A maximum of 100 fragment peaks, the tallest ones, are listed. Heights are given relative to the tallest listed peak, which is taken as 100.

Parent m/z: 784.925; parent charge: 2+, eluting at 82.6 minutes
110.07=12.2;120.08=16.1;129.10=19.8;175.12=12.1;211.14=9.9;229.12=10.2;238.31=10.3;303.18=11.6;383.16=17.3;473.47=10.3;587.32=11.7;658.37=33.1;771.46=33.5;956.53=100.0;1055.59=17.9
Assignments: y1 +R (175.12), y3 +AG (303.18), y6 +GQV (587.32), y7 +A (658.37), y8 +L (771.46), y10 +GQ (956.53), y11 +V (1055.59), b4-H2O (383.16), internal DL (229.12)
Best candidate: EGVDLVGQLAGQVAGR
Conf.: highly likely
Chemical formula: C66H113N21O23; Monoisotopic mass: 1567.8318 Da; Explained intensity: 76%; Backbone bonds with an ion: 7 of 15; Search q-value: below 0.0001; Observed mass: 1567.835 Da

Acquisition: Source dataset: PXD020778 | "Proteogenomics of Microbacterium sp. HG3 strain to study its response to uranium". Organism: Microbacterium sp. Sample conditions: strain: HG3. Proteolytic enzyme: trypsin. What were the spectra measured on? Q Exactive HF.